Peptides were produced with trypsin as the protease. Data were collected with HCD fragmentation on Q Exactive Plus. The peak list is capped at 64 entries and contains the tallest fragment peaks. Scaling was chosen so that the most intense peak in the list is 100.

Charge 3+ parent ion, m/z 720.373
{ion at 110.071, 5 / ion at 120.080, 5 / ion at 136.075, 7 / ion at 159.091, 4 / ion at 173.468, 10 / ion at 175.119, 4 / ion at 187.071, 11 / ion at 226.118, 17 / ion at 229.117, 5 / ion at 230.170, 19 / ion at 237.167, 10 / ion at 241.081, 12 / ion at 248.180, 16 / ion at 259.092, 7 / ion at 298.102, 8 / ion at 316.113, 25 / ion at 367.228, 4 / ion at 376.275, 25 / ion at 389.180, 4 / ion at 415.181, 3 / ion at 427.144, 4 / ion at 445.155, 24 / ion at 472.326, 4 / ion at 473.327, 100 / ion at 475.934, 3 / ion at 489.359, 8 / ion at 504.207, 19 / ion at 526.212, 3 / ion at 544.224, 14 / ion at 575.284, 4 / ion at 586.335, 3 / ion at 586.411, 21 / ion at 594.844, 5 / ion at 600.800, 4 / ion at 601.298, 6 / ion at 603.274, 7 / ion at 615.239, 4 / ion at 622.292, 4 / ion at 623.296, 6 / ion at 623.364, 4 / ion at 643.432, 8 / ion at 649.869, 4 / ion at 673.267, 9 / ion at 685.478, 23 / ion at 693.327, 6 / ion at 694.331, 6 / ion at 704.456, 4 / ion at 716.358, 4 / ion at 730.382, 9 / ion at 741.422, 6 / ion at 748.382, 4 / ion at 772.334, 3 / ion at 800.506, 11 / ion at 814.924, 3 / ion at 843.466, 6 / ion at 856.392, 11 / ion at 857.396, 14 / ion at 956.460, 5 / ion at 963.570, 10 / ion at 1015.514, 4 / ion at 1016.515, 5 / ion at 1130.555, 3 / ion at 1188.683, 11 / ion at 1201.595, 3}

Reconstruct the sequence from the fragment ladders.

Converting the precursor at m/z 720.373 (3+) to neutral mass gives 2158.097 Da.

y ladder as read from the C-terminus, with water plus a proton (19.018) as the base:
y1 376.275: +357.257 = K(+229.16)
y2 473.327: +97.052 = P
y3 586.411: +113.084 = L/I
y4 685.478: +99.067 = V
y5 800.506: +115.028 = D
y6 963.570: +163.064 = Y
y8 1188.683: +225.113 = a gap that may be P + Q (this step gives no order)
From the last y ion up to MH+: 970.42 = unidentified residues

b series, N-terminal end first, starting from the mass of a proton (1.007):
b2 259.092: +258.085 = tentatively E + E
b3 316.113: +57.021 = G
b4 445.155: +129.042 = E
b5 544.224: +99.069 = V
b6 673.267: +129.043 = E
b7 772.334: +99.067 = V

The complement of y 1188.683 lies 199.09 from b 772.334: a gap that may be A + Q (this step gives no order)

Result: [258.085]GEVEV[199.09][225.113]YDVLPK(tmt), incomplete where a mass is shown. Leu and Ile weigh the same, so both are written L.

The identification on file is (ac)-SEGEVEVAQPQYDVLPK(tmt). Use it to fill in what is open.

258.085 Da is (ac)-SE, whose residues add up to 258.085.
199.09 Da is AQ, whose residues add up to 199.096.
225.113 Da is PQ, whose residues add up to 225.111.
The peptide's calculated mass is 2158.100 Da.

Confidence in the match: almost certain, 99%
Fragment assignments:
- immonium Y, 136.075
- EG internal, 187.071
- QP internal, 226.118
- EV internal, 229.117
- cleaved tag, 230.170
- y2^2, 237.167
- b2-18, 241.081
- b2, 259.092
- b3-18, 298.102
- b3, 316.113
- y1, 376.275
- PQY internal, 389.180
- EGEV internal, 415.181
- b4-18, 427.144
- b4, 445.155
- y2, 473.327
- PQYD internal, 504.207
- b5-18, 526.212
- b5, 544.224
- y8-17^2, 586.335
- y3, 586.411
- y8^2, 594.844
- PQYDV internal, 603.274
- y9-18^2, 649.869
- b6, 673.267
- y4, 685.478
- PQYDVL internal, 716.358
- b7, 772.334
- y5, 800.506
- y6, 963.570
- y8, 1188.683
Likely also present: (tmt)-IEEELGDNAVYAGENFR, charge 3, m/z 719.02; its peaks: y1 175.119, y5 622.292, y6 693.327, b4 730.382, b5 843.466, y7 856.392, b7 1015.514